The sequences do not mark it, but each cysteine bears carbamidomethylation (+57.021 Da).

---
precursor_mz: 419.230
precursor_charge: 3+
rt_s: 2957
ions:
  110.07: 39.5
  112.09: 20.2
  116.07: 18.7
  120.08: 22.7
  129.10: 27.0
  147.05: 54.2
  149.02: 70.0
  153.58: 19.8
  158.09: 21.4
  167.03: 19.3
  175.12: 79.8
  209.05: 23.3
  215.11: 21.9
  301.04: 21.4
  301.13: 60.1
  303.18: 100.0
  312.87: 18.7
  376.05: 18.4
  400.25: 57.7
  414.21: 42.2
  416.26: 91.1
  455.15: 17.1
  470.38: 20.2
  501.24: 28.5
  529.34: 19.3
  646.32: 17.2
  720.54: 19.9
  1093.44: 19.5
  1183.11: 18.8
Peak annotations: [(110.07, "imm. H"), (112.09, "imm. R-NH3"), (158.09, "y1-NH3"), (175.12, "y1"), (215.11, "y2-NH3"), (301.13, "b2"), (303.18, "y3"), (414.21, "b3"), (416.26, "y4"), (501.24, "b4"), (529.34, "y5")]
Match: YHLSPEILAGR [almost certain, 99%]
Modifications: none
Explained intensity: 52%
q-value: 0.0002
Residues the ladder does not order: Y1-H2, P5-E6, A9-G10

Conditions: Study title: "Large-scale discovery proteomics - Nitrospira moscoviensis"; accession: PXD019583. The sample was sourced from Nitrospira moscoviensis. Sample details: run type: fraction series; strain: M-1; genome: NZ_CP011801.1; material: cells; medium: NOB mineral salts medium with nitrite; setting: membrane bioreactor, steady state; extract: soluble protein fraction, high pH reversed-phase fractionated; fraction: high pH fraction 5. Proteins were proteolysed with trypsin. Analysis was carried out on Q Exactive.